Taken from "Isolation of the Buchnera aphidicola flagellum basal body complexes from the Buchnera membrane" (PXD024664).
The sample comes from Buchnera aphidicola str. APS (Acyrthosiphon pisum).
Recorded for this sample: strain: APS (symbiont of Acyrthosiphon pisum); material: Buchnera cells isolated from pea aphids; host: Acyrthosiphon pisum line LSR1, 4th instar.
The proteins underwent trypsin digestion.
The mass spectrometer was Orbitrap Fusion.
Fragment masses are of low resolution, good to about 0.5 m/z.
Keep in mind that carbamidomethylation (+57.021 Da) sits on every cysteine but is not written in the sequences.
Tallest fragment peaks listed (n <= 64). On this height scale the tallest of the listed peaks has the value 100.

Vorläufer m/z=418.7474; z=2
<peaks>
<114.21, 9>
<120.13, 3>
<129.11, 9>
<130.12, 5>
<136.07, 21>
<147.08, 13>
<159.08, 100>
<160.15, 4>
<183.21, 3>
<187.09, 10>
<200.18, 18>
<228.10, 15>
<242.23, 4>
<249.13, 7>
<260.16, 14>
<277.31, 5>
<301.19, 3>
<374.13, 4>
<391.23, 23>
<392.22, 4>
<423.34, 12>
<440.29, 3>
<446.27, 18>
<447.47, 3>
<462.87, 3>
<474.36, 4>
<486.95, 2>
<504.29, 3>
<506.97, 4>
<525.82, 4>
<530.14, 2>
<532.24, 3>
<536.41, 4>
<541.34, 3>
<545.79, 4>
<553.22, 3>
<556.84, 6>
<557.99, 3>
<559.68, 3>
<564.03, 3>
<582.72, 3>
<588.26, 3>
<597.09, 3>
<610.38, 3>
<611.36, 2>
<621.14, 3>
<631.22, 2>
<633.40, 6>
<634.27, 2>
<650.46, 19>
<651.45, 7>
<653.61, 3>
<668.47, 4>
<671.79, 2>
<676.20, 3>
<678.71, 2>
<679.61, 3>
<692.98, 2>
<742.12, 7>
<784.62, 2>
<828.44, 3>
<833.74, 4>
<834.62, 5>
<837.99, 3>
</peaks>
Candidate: SVNLYLK
Assignment confidence: 98%
Modified residues: none | Formula: C39H65N9O11 | Theoretical neutral mass: 835.4804 Da | Precursor mass error: -0.1 ppm | Intensity explained: 49% | Backbone bonds with an ion: 5 of 6 | Protein: Small ribosomal subunit protein uS2 (rpsB, P57325) | Measured neutral mass: 835.480 Da | Stretches of unproven order: S1-V2
What each peak is:
129.11 y1-H2O
136.07 imm(Y)
147.08 y1
159.08 a2
187.09 b2
242.23 y2-H2O
260.16 y2
301.19 b3
423.34 y3
536.41 y4
633.40 y5-NH3
634.27 y5-NH3+i
650.46 y5
651.45 y5+i